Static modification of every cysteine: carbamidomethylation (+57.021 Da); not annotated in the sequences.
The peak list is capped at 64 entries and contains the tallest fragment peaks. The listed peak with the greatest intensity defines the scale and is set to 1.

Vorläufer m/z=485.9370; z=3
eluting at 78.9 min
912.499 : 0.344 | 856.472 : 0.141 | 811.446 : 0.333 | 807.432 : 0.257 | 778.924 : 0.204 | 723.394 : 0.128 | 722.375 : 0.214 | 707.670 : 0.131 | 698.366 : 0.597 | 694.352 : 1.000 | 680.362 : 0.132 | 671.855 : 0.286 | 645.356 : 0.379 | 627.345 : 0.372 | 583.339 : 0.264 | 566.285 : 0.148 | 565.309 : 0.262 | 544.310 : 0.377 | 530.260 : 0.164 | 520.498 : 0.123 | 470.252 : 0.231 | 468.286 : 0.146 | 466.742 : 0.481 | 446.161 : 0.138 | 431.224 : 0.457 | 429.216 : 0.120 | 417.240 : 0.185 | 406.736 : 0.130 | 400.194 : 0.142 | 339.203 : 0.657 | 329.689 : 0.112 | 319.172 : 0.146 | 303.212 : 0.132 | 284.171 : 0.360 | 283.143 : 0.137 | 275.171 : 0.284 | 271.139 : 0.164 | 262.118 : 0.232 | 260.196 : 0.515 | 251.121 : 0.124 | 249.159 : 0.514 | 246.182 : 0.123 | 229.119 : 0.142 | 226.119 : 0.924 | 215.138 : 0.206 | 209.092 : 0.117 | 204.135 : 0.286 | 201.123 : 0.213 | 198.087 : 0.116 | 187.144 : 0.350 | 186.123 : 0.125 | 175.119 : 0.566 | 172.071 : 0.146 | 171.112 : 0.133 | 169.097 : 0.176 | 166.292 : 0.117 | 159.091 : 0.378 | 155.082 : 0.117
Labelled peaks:
Imm-W 159.091
b2-NH3 169.097
b2 186.123
y2 284.171
b5 431.224
y3 470.252
b6 544.310
y4 583.339
b7-H2O 627.345
b7 645.356
y5-H2O 680.362
y5 698.366
y6 811.446
y7 912.499
Match: KGSASITLDIWHK
Confidence in the match: 0.70
Runners-up: KGSASLTLDIWHK - 0.25
I/L variants: identical fragment masses.
Observed mass: 1454.789 Da

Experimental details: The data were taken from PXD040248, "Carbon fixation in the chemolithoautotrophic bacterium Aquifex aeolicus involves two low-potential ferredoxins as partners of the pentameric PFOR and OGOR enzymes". Biological source: Aquifex aeolicus. Shotgun proteomic profiling of the chemolithoautotrophic hyperthermophile Aquifex aeolicus grown on hydrogen, thiosulfate and CO2, to check which carbon fixation enzymes (reverse TCA cycle, putative Wood-Ljungdahl-like pathway) are produced. These two runs are duplicate total-protein extracts prepared with the S-Trap method; there is no experimental contrast. The sample: strain: VF5; material: cells; medium: SME mineral medium with H2/CO2 and thiosulfate; time: late exponential phase; extract: soluble fraction. Digestion of the proteins employed trypsin. Acquisition: HCD on Q Exactive.